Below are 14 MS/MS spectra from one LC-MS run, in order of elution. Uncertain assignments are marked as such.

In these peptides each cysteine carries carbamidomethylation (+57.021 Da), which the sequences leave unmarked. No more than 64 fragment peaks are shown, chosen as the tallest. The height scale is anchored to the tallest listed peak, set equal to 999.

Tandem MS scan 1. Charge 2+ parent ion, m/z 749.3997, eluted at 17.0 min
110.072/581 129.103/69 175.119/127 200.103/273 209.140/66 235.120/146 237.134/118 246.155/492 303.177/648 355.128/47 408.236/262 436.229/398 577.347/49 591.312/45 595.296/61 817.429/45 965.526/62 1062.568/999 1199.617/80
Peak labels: y1+ (175.119), y2+ (246.155), y5+ (595.296), y10+ (1062.568), y11+ (1199.617), b2+ (200.103), b4+ (436.229), y11-H2O++ (591.312), a4+ (408.236), int(VH-CO) (209.140), int(HP) (235.120), int(VH) (237.134), H immonium (110.072)
Ranked matches:
1. AQVHPTAVVHPDAR (confidence 99%)

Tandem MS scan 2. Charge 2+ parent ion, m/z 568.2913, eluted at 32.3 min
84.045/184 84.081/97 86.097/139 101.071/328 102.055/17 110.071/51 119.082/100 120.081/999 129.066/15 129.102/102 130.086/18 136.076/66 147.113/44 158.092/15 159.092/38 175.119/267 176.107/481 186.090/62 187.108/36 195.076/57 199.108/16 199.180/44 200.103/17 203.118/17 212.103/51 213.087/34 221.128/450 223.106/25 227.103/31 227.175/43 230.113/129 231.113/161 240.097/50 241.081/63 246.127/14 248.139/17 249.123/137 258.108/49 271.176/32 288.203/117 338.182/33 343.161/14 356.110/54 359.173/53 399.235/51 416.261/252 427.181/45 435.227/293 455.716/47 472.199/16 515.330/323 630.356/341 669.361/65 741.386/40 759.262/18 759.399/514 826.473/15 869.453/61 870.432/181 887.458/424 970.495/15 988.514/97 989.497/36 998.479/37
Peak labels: y1+ (175.119), y2+ (288.203), y3+ (416.261), y4+ (515.330), y5+ (630.356), y6+ (759.399), y7+ (887.458), y8+ (988.514), b2+ (249.123), y1-NH3+ (158.092), y2-NH3+ (271.176), y3-NH3+ (399.235), y6-H2O+ (741.386), y7-H2O+ (869.453), y7-NH3+ (870.432), y7-H2O++ (435.227), y8-H2O+ (970.495), b2-H2O+ (231.113), b3-H2O+ (359.173), a2+ (221.128), int(TQ-H2O) (212.103), int(TQ) (230.113), int(QE-H2O) (240.097), int(QE) (258.108), int(DVQ) (343.161), E-H2O immonium (84.045), L/I immonium (86.097), Q immonium (101.071), E immonium (102.055), F immonium (120.081)
Ranked matches:
1. FTQEDVQIR (confidence 99%)

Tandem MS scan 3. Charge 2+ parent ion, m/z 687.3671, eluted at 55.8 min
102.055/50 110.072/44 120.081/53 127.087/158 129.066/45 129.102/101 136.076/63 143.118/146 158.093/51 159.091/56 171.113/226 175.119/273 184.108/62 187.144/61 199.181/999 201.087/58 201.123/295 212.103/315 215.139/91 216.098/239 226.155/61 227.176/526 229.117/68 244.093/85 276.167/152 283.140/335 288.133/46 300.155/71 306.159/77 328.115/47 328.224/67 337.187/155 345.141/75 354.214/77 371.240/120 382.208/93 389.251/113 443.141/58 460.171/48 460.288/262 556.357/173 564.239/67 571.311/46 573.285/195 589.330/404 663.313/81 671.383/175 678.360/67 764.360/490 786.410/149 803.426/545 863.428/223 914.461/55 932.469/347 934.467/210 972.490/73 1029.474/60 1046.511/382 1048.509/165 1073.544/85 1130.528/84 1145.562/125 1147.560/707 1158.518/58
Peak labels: y1+ (175.119), y2+ (276.167), y3+ (389.251), y4+ (460.288), y5+ (589.330), y7+ (803.426), y8+ (932.469), y9+ (1046.511), y10+ (1147.560), b2+ (227.176), b3+ (328.224), b5+ (571.311), y1-NH3+ (158.093), y3-H2O+ (371.240), y10-NH3+ (1130.528), a2+ (199.181), p-H2O++ (678.360), int(LT-CO) (187.144), int(EA) (201.087), int(VE-CO) (201.123), int(LT) (215.139), int(TN) (216.098), int(VE) (229.117), int(NE) (244.093), int(VEA) (300.155), int(TNE) (345.141), int(TNED) (460.171), E immonium (102.055)
Ranked matches:
1. LLTNEDVEALTR (confidence 99%)

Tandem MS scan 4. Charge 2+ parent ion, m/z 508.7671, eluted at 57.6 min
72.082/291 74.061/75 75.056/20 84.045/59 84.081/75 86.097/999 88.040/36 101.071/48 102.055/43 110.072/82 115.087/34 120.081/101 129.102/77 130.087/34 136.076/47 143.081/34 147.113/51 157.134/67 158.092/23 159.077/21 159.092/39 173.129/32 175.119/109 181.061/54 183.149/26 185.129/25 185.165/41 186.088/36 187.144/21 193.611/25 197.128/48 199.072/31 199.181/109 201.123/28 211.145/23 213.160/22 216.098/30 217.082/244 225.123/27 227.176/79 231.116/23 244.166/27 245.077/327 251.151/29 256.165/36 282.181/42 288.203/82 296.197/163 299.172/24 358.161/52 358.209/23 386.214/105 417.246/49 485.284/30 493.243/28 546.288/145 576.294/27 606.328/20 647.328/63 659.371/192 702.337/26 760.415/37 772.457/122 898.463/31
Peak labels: y1+ (175.119), y2+ (288.203), y3+ (417.246), y4+ (546.288), y5+ (659.371), y6+ (772.457), b2+ (245.077), b3+ (358.161), y1-NH3+ (158.092), a1+ (88.040), a2+ (217.082), int(LL-CO) (199.181), int(LL) (227.176), E-H2O immonium (84.045), L/I immonium (86.097), E immonium (102.055)
Ranked matches:
1. DELLEELR (confidence 99%)

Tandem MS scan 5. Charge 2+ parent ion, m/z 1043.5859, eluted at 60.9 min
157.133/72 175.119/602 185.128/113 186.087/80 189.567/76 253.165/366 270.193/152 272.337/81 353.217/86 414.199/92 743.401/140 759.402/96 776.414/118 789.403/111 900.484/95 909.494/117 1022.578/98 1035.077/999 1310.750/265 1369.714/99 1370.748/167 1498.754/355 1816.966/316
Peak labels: y1+ (175.119), y12+ (1310.750), y17+ (1816.966), b2+ (270.193), b7+ (776.414), y17-NH3++ (900.484), b2-NH3+ (253.165), b7-NH3+ (759.402), p-NH3++ (1035.077), int(LA-CO) (157.133), int(LA) (185.128), int(AN) (186.087)
Ranked matches:
1. LRPSANHPAFQPLAQGLLR (confidence 60%)
2. other (confidence 40%)

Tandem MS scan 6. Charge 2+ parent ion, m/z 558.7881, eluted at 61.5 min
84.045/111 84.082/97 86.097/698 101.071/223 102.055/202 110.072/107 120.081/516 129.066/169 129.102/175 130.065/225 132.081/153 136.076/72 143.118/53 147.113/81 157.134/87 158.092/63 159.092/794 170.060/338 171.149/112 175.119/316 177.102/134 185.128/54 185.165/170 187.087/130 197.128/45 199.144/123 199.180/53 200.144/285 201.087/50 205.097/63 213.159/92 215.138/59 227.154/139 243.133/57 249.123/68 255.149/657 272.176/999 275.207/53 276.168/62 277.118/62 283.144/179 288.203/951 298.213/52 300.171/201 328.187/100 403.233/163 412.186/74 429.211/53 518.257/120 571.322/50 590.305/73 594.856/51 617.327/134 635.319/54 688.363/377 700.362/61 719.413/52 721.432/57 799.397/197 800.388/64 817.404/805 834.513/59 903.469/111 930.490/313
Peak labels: y1+ (175.119), y2+ (288.203), y3+ (403.233), y4+ (518.257), y5+ (617.327), y6+ (688.363), y7+ (817.404), y8+ (930.490), b2+ (300.171), b3+ (429.211), y1-NH3+ (158.092), y7-H2O+ (799.397), a2+ (272.176), int(EA) (201.087), int(LE-CO) (215.138), int(LE) (243.133), E-H2O immonium (84.045), L/I immonium (86.097), E immonium (102.055), W immonium (159.092)
Ranked matches:
1. WLEAVDDLR (confidence 99%)

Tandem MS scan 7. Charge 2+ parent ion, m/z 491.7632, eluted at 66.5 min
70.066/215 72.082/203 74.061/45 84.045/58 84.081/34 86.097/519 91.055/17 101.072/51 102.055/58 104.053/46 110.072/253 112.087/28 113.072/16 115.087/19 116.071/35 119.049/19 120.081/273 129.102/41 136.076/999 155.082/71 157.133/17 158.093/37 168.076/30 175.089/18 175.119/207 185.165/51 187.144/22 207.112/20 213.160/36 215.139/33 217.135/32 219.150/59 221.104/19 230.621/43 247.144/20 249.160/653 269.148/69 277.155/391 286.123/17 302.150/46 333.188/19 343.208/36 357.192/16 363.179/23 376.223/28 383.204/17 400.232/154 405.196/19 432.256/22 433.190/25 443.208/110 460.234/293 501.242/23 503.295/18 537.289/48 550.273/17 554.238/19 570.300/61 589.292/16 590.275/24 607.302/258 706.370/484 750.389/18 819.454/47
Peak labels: y1+ (175.119), y3+ (363.179), y4+ (460.234), y4++ (230.621), y5+ (607.302), y6+ (706.370), y7+ (819.454), b2+ (277.155), b3+ (376.223), y1-NH3+ (158.093), y4-NH3+ (443.208), y5-NH3+ (590.275), a2+ (249.160), int(PG) (155.082), int(LV-CO) (185.165), int(LV) (213.160), int(VF-CO) (219.150), int(VF) (247.144), int(PGM) (286.123), int(FPG) (302.150), int(FPGM) (433.190), P immonium (70.066), V immonium (72.082), L/I immonium (86.097), M immonium (104.053), R-NH3 immonium (112.087), F immonium (120.081), Y immonium (136.076)
Ranked matches:
1. YLVFPGMR (confidence 99%)

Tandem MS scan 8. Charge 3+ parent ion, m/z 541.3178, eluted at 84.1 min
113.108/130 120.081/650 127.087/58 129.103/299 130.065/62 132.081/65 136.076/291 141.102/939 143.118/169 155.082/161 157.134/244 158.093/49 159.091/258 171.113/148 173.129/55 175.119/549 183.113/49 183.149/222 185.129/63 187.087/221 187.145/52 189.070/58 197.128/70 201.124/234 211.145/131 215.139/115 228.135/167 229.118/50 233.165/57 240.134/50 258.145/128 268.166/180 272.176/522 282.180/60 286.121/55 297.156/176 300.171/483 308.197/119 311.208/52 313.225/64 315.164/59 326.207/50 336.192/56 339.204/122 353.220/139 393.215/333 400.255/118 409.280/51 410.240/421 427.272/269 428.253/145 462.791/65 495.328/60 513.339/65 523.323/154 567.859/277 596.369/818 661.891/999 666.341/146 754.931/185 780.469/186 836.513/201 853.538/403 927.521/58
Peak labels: y1+ (175.119), y8+ (853.538), y8++ (427.272), y9++ (462.791), y11++ (567.859), y12++ (596.369), y13++ (661.891), y14++ (754.931), b2+ (300.171), y1-NH3+ (158.093), y8-NH3+ (836.513), a2+ (272.176), int(GPL) (268.166), int(PLA) (282.180), int(MGP) (286.121), int(GPLA) (339.204), int(PGIAA) (410.240), int(PGIAAL) (523.323), W immonium (159.091)
Ranked matches:
1. IWMGPLAPGIAALRR (confidence 99%)

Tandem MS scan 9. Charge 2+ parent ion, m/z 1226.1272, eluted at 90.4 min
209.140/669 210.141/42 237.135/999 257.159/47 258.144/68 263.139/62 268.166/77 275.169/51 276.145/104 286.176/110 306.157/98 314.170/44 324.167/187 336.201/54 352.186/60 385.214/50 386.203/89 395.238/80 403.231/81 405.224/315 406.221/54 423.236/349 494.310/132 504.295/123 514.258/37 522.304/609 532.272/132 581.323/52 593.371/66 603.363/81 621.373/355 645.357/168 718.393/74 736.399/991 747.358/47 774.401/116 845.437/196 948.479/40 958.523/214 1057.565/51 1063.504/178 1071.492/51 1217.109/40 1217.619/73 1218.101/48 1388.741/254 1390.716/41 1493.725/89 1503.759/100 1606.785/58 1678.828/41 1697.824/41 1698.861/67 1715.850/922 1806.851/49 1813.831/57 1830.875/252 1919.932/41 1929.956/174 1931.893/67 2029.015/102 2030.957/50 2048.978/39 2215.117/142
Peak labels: y2+ (275.169), y3+ (403.231), y4+ (532.272), y5+ (645.357), y6+ (774.401), y7+ (845.437), y8+ (958.523), y12+ (1388.741), y13+ (1503.759), y15+ (1715.850), y16+ (1830.875), y17+ (1929.956), y18+ (2029.015), y20+ (2215.117), b2+ (237.135), b3+ (324.167), b4+ (423.236), b5+ (522.304), b6+ (621.373), b7+ (736.399), b9+ (948.479), b10+ (1063.504), b14+ (1493.725), y2-H2O+ (257.159), y2-NH3+ (258.144), y3-NH3+ (386.203), y4-H2O+ (514.258), y15-H2O+ (1697.824), b3-H2O+ (306.157), b4-H2O+ (405.224), b5-H2O+ (504.295), b6-H2O+ (603.363), b7-H2O+ (718.393), a2+ (209.140), a4+ (395.238), a5+ (494.310), p-H2O++ (1217.109), p-NH3++ (1217.619), int(PAV) (268.166), int(VSV) (286.176), int(VVD) (314.170)
Ranked matches:
1. HVSVVVDPDDYPAVLAELEQQK (confidence 99%)

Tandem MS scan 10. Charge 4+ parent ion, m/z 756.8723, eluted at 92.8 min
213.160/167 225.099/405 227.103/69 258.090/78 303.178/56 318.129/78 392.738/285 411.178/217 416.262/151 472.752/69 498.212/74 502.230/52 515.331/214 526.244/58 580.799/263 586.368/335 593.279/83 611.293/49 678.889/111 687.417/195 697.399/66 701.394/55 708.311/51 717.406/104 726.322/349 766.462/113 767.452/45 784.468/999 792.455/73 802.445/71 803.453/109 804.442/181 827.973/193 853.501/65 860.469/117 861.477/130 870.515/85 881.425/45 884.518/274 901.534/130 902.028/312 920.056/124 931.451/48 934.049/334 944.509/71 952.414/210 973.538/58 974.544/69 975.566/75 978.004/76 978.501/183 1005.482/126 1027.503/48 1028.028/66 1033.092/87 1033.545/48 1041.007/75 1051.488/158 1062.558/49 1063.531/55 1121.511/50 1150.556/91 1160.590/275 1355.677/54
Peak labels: y2+ (303.178), y3+ (416.262), y4+ (515.331), y5+ (586.368), y6+ (687.417), y7+ (784.468), y7++ (392.738), y8+ (944.509), y8++ (472.752), b2+ (225.099), b3+ (411.178), b4+ (498.212), b5+ (611.293), b6+ (726.322), b8+ (952.414), b9+ (1051.488), b9++ (526.244), b10+ (1150.556), b18++ (1005.482), b19++ (1041.007), y7-H2O+ (766.462), y18-H2O++ (978.501), y19-H2O++ (1028.028), b5-H2O+ (593.279), b6-H2O+ (708.311), int(VL) (213.160), int(PE) (227.103), int(CP) (258.090), int(WSLD) (502.230)
Ranked matches:
1. SHWSLDPEVVFLNHGSFGACPTAVLQR (confidence 99%)

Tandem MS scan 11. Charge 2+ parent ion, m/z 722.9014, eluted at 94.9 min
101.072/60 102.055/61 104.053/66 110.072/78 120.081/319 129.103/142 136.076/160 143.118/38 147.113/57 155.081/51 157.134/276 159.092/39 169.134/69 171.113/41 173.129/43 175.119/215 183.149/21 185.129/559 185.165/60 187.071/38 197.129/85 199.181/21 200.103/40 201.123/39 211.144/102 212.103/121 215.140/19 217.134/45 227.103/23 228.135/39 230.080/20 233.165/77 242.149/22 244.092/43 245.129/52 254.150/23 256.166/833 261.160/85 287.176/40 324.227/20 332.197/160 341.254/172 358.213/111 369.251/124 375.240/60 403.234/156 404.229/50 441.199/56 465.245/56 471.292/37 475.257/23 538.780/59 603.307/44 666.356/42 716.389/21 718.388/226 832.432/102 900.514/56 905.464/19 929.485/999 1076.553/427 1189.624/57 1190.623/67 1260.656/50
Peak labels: y1+ (175.119), y6+ (718.388), y7+ (832.432), y8+ (929.485), y8++ (465.245), y9+ (1076.553), y9++ (538.780), y12++ (666.356), b2+ (185.129), b3+ (256.166), b4+ (369.251), a2+ (157.134), a4+ (341.254), int(GI-CO) (143.118), int(GI) (171.113), int(PN) (212.103), int(FP-CO) (217.134), int(IF-CO) (233.165), int(FP) (245.129), int(IF) (261.160), int(AIF) (332.197), int(IFP) (358.213), int(AAIF) (403.234), E immonium (102.055), F immonium (120.081)
Ranked matches:
1. LAAIFPNPFGIER (confidence 99%)

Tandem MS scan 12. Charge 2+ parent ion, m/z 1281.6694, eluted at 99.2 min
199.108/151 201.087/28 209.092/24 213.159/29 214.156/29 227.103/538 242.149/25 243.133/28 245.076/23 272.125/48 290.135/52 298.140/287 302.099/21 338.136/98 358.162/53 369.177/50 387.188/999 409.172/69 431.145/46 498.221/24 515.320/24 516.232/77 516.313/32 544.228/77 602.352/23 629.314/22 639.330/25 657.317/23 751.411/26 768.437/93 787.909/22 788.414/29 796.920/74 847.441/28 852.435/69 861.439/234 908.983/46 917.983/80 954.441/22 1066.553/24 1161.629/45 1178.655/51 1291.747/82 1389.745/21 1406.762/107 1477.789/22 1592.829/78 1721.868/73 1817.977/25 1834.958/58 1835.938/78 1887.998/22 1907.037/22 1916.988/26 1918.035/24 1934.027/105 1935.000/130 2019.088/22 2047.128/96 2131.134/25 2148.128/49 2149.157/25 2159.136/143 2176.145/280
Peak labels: y3+ (290.135), y4+ (387.188), y5+ (516.232), y6+ (629.314), b2+ (242.149), b7+ (768.437), b11+ (1178.655), b12+ (1291.747), b13+ (1406.762), b14+ (1477.789), b15+ (1592.829), b15++ (796.920), b16+ (1721.868), b16++ (861.439), b17+ (1834.958), b17++ (917.983), b18+ (1934.027), b19+ (2047.128), b20+ (2176.145), y3-H2O+ (272.125), y4-H2O+ (369.177), y5-H2O+ (498.221), b7-NH3+ (751.411), b11-NH3+ (1161.629), b13-NH3+ (1389.745), b15-H2O++ (787.909), b15-NH3++ (788.414), b16-H2O++ (852.435), b17-H2O++ (908.983), b18-NH3+ (1916.988), b20-NH3+ (2159.136), a2+ (214.156), int(EP-CO) (199.108), int(EA) (201.087), int(EP-H2O) (209.092), int(LV) (213.159), int(EP) (227.103), int(EI) (243.133), int(DE) (245.076), int(PAE) (298.140), int(DAD) (302.099), int(DEL) (358.162)
Ranked matches:
1. QIGEALRPAEIIDADELVLEPEAA (confidence 99%)

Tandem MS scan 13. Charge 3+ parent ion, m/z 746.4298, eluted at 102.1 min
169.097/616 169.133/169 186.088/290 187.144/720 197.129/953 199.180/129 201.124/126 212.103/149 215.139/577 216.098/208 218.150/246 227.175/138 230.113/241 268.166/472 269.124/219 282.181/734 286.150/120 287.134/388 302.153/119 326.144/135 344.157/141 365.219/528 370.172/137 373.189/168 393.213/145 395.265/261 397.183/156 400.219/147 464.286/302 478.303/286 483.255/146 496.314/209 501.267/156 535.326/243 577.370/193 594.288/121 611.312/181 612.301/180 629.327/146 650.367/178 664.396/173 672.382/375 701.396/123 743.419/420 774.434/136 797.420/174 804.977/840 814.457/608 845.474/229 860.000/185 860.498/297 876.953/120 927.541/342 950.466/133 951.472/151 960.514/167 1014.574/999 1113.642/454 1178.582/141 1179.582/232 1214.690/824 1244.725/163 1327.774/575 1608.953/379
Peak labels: y2+ (218.150), y3+ (365.219), y4+ (464.286), y5+ (535.326), y5++ (268.166), y6+ (672.382), y7+ (743.419), y8+ (814.457), y9+ (927.541), y10+ (1014.574), y11+ (1113.642), y12+ (1214.690), y13+ (1327.774), y13++ (664.396), y16+ (1608.953), y16++ (804.977), b2+ (215.139), b4+ (400.219), b5+ (501.267), b6+ (629.327), b8+ (797.420), y2-NH3+ (201.124), y17-H2O++ (860.000), y17-NH3++ (860.498), b2-H2O+ (197.129), b5-H2O+ (483.255), b6-H2O+ (611.312), b6-NH3+ (612.301), a2+ (187.144), int(PA) (169.097), int(AN) (186.088), int(IL-CO) (199.180), int(TQ-H2O) (212.103), int(NT) (216.098), int(IL) (227.175), int(TQ) (230.113), int(TAN-H2O) (269.124), int(PAI) (282.181), int(TAN) (287.134), int(NTQ-H2O) (326.144), int(NTQ) (344.157), int(PAIL) (395.265), int(PAILT) (496.314)
Ranked matches:
1. LTANTQPAILTVSLAAHAVFAK (confidence 99%)

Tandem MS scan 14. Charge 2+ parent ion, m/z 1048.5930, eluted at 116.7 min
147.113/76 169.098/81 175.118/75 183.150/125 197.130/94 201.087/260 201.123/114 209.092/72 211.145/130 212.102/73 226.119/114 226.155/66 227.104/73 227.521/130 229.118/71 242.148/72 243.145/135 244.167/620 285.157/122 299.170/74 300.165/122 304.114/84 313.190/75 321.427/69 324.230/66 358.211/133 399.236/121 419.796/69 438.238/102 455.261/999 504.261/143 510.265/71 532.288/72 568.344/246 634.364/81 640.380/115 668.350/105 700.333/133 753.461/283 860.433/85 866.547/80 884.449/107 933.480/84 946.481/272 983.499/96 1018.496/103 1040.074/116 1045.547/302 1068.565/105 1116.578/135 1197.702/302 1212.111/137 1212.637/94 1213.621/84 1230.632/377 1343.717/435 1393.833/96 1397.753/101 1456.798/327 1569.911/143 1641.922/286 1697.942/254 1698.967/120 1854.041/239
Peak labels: y1+ (147.113), y2+ (244.167), y3+ (358.211), y4+ (455.261), y5+ (568.344), y8+ (946.481), y9+ (1045.547), y10+ (1116.578), y11+ (1230.632), y12+ (1343.717), y13+ (1456.798), y15+ (1697.942), y17+ (1854.041), b2+ (243.145), b3+ (300.165), b4+ (399.236), b6+ (640.380), b7+ (753.461), b8+ (866.547), b15+ (1641.922), y2-H2O+ (226.155), y4-NH3+ (438.238), y11-NH3+ (1213.621), b2-NH3+ (226.119), b5-NH3+ (510.265), p-NH3++ (1040.074), int(LP-CO) (183.150), int(LP) (211.145), int(PN) (212.102), int(QL) (242.148), int(GVQ) (285.157), int(LNA) (299.170)
Ranked matches:
1. NKGVQLLLNAVCAFLPNPK (confidence 99%)

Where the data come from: The sample under study is from Myxococcus xanthus DK 1622. The study asks how PilY1 and four minor pilins contribute to type IVa pilus extension in Myxococcus xanthus. Label-free proteomics was used on whole-cell extracts of cells grown on CTT agar and on pull-downs of tagged PilY1.3 or PilW3 against tagged GFP controls, to find interaction partners within the pilus machine. Recorded for this sample: strain: DK1622 derivative. Digestion of the proteins employed trypsin. The spectra were recorded on Q Exactive.